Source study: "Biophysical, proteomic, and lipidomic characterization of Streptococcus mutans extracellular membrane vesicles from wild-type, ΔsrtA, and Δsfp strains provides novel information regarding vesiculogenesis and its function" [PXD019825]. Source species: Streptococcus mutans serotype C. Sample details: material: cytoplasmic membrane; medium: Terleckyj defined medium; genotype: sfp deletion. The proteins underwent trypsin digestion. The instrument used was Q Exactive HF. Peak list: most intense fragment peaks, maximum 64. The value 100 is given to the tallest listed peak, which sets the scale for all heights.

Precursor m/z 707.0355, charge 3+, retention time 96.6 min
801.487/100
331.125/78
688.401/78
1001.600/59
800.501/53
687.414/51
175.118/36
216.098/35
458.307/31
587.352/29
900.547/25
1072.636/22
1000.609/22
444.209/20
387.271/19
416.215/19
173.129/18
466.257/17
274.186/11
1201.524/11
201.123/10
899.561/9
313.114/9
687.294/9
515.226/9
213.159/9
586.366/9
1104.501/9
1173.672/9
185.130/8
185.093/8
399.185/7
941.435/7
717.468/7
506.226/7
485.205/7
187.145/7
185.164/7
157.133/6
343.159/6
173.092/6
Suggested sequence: TNDIAGDGTTTATVLTQ[+0.9840]AIVR
Confidence: 95%
Modified residues: deamidation on Q17
Error: +2.0 ppm
Share of listed intensity explained: 75%
Bonds covered: 15 of 20
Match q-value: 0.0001
Source protein: Chaperonin GroEL (groEL, Q8CWW6)
Order not shown by the fragments: T1-N2, A5-D7, G8-T10
Annotation:
801.487/100 y7
331.125/78 b3
688.401/78 y6
1001.600/59 y9
800.501/53 unknown
687.414/51 unknown
175.118/36 y1
216.098/35 b2
458.307/31 y4
587.352/29 y5
900.547/25 y8
1072.636/22 y10
1000.609/22 unknown
444.209/20 b4
387.271/19 y3
416.215/19 a4
173.129/18 TV-CO internal
466.257/17 unknown
274.186/11 y2
1201.524/11 b13-H2O
201.123/10 TV internal
899.561/9 unknown
313.114/9 b3-H2O
687.294/9 b7
515.226/9 unknown
213.159/9 VL internal
586.366/9 unknown
1104.501/9 unknown
1173.672/9 y11
185.130/8 IA internal
185.093/8 unknown
399.185/7 unknown
941.435/7 unknown
717.468/7 unknown
506.226/7 unknown
485.205/7 unknown
187.145/7 unknown
185.164/7 VL-CO internal
157.133/6 IA-CO internal
343.159/6 NDI internal
173.092/6 TA internal